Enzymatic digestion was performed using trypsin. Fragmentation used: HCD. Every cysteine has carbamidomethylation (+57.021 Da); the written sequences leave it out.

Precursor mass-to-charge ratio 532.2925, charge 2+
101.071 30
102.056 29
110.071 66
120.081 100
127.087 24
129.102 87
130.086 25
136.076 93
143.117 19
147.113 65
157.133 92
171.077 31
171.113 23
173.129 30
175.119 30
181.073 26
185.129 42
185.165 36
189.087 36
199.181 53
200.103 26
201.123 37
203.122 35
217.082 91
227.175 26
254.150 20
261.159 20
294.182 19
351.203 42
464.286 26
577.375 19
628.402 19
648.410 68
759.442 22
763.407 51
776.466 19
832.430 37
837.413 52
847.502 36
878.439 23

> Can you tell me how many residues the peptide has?
10 amino acid residues.

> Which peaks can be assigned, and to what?
y(1) +K 147.11
y(2) +F 294.18
y(3) +G 351.20
y(4) +L 464.29
y(5) +L 577.38
y(6) +A 648.41
y(7) +Q 776.47
y(8) +A 847.50
b(2) +TD 217.08
y(1)-H2O 129.10
y(1)-NH3 130.09
y(7)-NH3 759.44
a(2) 189.09
immonium Q 101.07
immonium F 120.08

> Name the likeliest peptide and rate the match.
TDAQALLGFK (confidence 0.99)